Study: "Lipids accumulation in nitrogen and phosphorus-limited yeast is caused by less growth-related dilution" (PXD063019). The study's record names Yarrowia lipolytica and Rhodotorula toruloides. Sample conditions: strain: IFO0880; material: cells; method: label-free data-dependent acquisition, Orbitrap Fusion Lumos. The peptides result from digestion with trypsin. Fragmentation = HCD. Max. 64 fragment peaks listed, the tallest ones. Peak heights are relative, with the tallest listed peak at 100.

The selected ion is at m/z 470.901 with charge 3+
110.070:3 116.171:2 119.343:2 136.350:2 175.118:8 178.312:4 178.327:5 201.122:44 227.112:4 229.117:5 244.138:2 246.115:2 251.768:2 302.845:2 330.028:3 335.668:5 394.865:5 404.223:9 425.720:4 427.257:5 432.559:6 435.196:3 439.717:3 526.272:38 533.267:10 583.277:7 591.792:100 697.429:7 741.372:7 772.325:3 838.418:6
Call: DLMGRPAHESAAR (0.99)
PTMs: none | Elemental formula: C57H95N21O19S | Calculated monoisotopic mass: 1409.6834 Da | Share of listed intensity explained: 84% | Cleavages seen: 10 of 12
Annotated peaks:
* 110.070 = Imm-H
* 175.118 = y1
* 201.122 = a2
* 229.117 = b2
* 335.668 = b6^2
* 394.865 = y11^3
* 404.223 = y4
* 432.559 = y12^3
* 435.196 = internal PAHE
* 439.717 = b8^2
* 526.272 = y10^2
* 533.267 = y5
* 583.277 = b11^2
* 591.792 = y11^2
* 741.372 = b7
* 838.418 = y8